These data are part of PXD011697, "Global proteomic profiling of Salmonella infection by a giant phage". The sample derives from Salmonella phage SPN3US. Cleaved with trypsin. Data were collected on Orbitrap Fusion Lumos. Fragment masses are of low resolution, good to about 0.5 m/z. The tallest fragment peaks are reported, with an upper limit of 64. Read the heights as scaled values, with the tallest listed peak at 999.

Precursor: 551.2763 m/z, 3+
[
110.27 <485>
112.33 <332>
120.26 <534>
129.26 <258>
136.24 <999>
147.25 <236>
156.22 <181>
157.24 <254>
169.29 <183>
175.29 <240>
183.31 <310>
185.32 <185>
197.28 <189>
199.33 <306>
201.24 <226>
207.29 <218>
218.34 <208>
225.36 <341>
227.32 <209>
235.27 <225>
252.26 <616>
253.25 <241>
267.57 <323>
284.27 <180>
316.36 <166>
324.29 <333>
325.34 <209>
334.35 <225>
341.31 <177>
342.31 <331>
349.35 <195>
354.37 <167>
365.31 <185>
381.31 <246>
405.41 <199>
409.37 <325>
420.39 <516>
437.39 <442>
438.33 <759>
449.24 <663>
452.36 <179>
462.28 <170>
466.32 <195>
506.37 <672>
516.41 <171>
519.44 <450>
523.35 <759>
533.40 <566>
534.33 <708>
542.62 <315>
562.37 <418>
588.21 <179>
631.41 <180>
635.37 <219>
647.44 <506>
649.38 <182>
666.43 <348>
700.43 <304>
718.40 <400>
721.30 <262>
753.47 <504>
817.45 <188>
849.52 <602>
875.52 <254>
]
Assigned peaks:
| m/z | ion |
|---|---|
| 147.25 | y1 +K |
| 218.34 | y2 +A |
| 349.35 | y3 +M |
| 175.29 | y3^2 |
| 420.39 | y4 +A |
| 519.44 | y5 +V |
| 666.43 | y6 +F |
| 197.28 | b2 +(+26)-VA |
| 449.24 | b4 +HD |
| 225.36 | b4^2 |
| 562.37 | b5 +I |
| 649.38 | b6 +S |
| 631.41 | b6-H2O |
| 169.29 | a2 |
| 753.47 | y7 or b14^2 |
| 110.27 | immonium H |
| 120.26 | immonium F |
| 136.24 | immonium Y |
Plausible peptides:
- (+26)-VAHDISSYSFVAMAK (prob. 85%)
Modified residues: an acetaldehyde adduct on the N-terminus | Calculated mass: 1650.8076 Da | Precursor mass error: -0.3 ppm | Explained intensity: 32% | Bonds covered: 10 of 14 | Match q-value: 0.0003 | Neutral mass: 1650.807 Da | Residues the ladder does not order: V1-A2, H3-D4, S7-S9